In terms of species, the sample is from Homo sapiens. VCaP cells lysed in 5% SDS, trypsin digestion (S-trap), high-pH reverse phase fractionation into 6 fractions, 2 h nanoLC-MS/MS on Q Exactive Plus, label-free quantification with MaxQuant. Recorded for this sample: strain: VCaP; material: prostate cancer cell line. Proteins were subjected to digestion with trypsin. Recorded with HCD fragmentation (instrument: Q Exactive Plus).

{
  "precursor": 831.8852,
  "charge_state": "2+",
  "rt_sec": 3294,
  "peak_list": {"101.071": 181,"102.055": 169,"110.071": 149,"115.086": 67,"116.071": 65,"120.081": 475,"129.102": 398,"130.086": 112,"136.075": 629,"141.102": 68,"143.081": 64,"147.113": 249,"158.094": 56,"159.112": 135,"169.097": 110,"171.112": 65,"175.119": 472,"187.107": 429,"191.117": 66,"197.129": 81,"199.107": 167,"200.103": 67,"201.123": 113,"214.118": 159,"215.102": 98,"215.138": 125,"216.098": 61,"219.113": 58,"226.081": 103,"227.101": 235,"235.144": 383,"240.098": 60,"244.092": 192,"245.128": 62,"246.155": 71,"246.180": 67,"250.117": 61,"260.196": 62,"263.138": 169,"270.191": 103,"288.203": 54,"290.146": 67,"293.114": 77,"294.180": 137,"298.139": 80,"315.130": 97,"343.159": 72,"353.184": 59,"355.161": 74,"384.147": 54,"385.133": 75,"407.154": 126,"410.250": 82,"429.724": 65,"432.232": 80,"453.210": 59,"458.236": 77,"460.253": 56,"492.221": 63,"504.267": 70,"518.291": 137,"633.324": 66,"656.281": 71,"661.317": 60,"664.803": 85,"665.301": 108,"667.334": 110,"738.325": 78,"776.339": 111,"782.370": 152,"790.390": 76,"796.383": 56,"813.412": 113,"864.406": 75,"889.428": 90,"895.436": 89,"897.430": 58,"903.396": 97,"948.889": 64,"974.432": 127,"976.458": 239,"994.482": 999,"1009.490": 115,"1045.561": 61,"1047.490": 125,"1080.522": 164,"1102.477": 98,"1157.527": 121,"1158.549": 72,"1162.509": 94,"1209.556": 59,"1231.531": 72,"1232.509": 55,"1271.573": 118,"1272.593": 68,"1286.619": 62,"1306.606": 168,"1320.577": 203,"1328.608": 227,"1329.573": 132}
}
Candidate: SVFPEQANNNEWAR via the M+1 peak, fairly confident, 85%
Modifications: none
From protein: 26S proteasome non-ATPase regulatory subunit 3 (PSMD3, O43242)
Measured neutral mass: 1661.756 Da (M+1 peak)
Order taken from the database: S1-V2, N8-E11
What each peak is: 175.119 y1; 246.155 y2; 432.232 y3; 903.396 y7; 974.432 y8; 1102.477 y9; 1231.531 y10; 1328.608 y11; 664.803 y11 2+; 738.325 y12 2+; 187.107 b2; 158.094 y1-NH3; 656.281 y11-NH3 2+; 169.097 b2-H2O; 159.112 a2; 101.071 immonium Q; 102.055 immonium E; 120.081 immonium F; 665.301 y11 2+ isotope
Another precursor seems to contribute: VYENYPTYDLTER/2 at m/z 831.89, with 263.138 b2; 518.291 y4; 796.383 y6; 897.430 y7; 994.482 y8